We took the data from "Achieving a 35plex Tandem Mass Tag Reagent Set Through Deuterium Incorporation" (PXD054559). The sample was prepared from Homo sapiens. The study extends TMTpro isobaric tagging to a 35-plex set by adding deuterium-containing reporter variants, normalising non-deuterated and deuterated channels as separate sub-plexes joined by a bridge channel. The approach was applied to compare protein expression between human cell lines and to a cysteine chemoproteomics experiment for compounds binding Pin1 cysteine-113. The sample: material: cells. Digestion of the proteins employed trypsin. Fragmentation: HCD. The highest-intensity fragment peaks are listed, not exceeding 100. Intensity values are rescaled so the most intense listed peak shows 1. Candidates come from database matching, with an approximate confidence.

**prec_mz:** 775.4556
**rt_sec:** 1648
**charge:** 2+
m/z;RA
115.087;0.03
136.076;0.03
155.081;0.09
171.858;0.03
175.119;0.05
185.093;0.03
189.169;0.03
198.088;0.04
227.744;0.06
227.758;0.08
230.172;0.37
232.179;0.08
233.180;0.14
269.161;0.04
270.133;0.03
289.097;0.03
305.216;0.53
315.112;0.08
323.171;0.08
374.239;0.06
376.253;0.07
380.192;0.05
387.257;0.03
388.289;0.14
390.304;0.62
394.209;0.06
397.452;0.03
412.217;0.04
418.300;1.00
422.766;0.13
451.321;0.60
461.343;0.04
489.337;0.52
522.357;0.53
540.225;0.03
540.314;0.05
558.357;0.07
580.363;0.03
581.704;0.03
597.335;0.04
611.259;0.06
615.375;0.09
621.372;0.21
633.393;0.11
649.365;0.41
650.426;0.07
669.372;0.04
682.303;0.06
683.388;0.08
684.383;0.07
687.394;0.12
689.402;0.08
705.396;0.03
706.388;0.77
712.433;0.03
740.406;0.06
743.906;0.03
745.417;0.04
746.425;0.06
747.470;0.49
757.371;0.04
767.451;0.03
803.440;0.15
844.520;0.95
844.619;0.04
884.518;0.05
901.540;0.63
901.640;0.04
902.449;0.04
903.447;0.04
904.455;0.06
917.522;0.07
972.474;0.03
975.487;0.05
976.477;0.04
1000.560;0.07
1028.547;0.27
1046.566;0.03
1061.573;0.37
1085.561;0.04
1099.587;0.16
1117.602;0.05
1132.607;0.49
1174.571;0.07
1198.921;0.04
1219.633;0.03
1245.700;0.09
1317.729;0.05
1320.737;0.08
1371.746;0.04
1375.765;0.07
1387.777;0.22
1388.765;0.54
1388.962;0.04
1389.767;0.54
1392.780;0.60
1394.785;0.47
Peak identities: {"y1 +K[+304.2071]": 451.321, "y2 +A": 522.357, "y4 +PQ": 747.470, "y4++": 374.239, "y5 +P": 844.520, "y5++": 422.766, "y6 +G": 901.540, "y7 +C[+57.0215]": 1061.573, "y8 +A": 1132.607, "b1 +[+304.2071]-I": 418.300, "b2 +A": 489.337, "b3 +C[+57.0215]": 649.365, "b4 +G": 706.388, "b5 +P": 803.440, "b7 +PQ": 1028.547, "b8 +A": 1099.587, "y3-NH3": 633.393, "y6-NH3": 884.518, "a1": 390.304, "a2": 461.343, "a3": 621.372, "a7": 1000.560, "int. GP": 155.081, "int. AC[+57.0215]G": 289.097, "int. C[+57.0215]GP": 315.112, "int. PPQ": 323.171, "int. GPPQ": 380.192, "int. PPQA": 394.209, "whole tag": 305.216}
Suggested sequence: [+304.2071]-IAC[+57.0215]GPPQAK[+304.2071]
Conf.: 99%
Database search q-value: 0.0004
Protein match: Protein PRRC2C (PRRC2C, Q9Y520)
Taxon: Homo sapiens